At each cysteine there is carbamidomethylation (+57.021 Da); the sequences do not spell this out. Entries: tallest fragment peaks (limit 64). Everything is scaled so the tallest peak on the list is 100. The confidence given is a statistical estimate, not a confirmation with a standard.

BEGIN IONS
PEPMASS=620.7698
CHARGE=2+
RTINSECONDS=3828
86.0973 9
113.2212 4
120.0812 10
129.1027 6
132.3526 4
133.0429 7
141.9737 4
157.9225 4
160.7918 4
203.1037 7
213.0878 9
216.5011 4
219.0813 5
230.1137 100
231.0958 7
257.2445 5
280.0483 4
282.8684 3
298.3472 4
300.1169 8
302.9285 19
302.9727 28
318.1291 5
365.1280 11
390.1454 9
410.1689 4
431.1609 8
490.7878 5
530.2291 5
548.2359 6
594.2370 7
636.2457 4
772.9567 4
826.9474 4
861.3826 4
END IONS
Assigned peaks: 230.1137 is y2 +PN, 390.1454 is y3 +C, 594.2370 is y5 +FG, 231.0958 is b2 +TE, 318.1291 is b3 +S, 548.2359 is b5 +MV, 213.0878 is b2-H2O, 300.1169 is b3-H2O, 431.1609 is b4-H2O, 530.2291 is b5-H2O, 203.1037 is a2, 219.0813 is SM internal, 365.1280 is FGC internal, 120.0812 is imm F, 133.0429 is imm C(cam)
Interpretation: TESMVVFGCPN [0.99]
Modified residues: only the fixed ones
Calculated mass: 1239.5264 Da
Species: Homo sapiens
Specificity: one end was not made by the enzyme
Order not shown by the fragments: T1-E2, M4-V5, F7-G8, P10-N11

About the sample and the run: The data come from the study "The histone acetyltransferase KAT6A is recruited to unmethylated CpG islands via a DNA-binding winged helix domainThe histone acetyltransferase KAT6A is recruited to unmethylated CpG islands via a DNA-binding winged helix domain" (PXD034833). Species of origin: Homo sapiens. Whole cell NP-40 extracts; FLAG M2 agarose immunoprecipitation; on-bead trypsin digestion after reduction/alkylation; nanoLC C18 25 cm, 50-min gradient; Q Exactive HF data-dependent top10 acquisition, label free. The sample: strain: HEK293; material: cells; extract: FLAG immunoprecipitation. Enzyme: trypsin. Spectra were recorded on Q Exactive HF using HCD fragmentation.